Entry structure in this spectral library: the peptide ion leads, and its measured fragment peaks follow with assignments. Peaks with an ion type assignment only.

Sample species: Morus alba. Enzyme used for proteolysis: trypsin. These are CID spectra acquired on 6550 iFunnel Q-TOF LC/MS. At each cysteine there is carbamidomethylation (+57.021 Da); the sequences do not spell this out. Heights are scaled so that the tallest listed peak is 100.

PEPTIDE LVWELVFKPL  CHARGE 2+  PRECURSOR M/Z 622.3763
70.065   19.3 [imm(P)]
72.080   10.3 [imm(V)]
86.096   29.9 [imm(L/I)]
159.091   16.1 [imm(W)]
185.163   20.8 [a2]
213.158   17.3 [b2]
229.153   100.0 [y2]
276.168   11.4 [internal FK]
288.131   10.6 [internal WE-CO]
316.126   22.5 [internal WE]
357.245   20.8 [y3]
399.236   8.8 [b3]
429.210   4.9 [internal WEL]
504.321   10.6 [y4]
516.302   26.5 [y8++]
528.278   17.2 [b4]
603.385   23.1 [y5]
641.361   23.3 [b5]
716.467   16.7 [y6]
740.435   30.0 [b6]
845.505   4.2 [y7]
887.499   14.5 [b7]
1031.590   21.6 [y8]
Confidence: secure

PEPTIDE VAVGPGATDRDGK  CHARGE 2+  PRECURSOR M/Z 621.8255
72.079   50.9 [imm(V)]
88.039   100.0 [imm(D)]
143.116   29.1 [a2]
171.114   56.4 [b2]
270.182   48.4 [b3]
283.140   74.1 [internal GPGA]
458.721   34.5 [y9++]
487.241   74.3 [y10++]
552.310   26.7 [b7]
572.299   75.4 [y12++]
590.279   15.1 [y5]
744.365   22.8 [y7-H2O]
768.390   10.7 [b9]
802.369   11.5 [y8-NH3]
916.441   54.6 [y9]
973.463   88.8 [y10]
1039.519   21.4 [b11]
1072.541   13.8 [y11]
Confidence: secure

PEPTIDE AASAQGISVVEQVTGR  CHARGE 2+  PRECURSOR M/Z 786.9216
143.084   41.4 [b2]
175.118   34.7 [y1]
301.146   29.3 [b4]
333.188   95.4 [y3]
429.213   49.8 [b5]
486.237   37.0 [b6]
543.280   25.7 [y5-NH3]
581.296   42.9 [b7-H2O]
599.312   97.7 [b7]
636.859   37.7 [y12++]
686.333   30.9 [b8]
689.351   59.5 [y6]
866.470   23.5 [b10-H2O]
887.490   41.8 [y8]
974.525   100.0 [y9]
1087.600   52.7 [y10]
1144.620   69.0 [y11]
1240.647   42.0 [b13]
Confidence: secure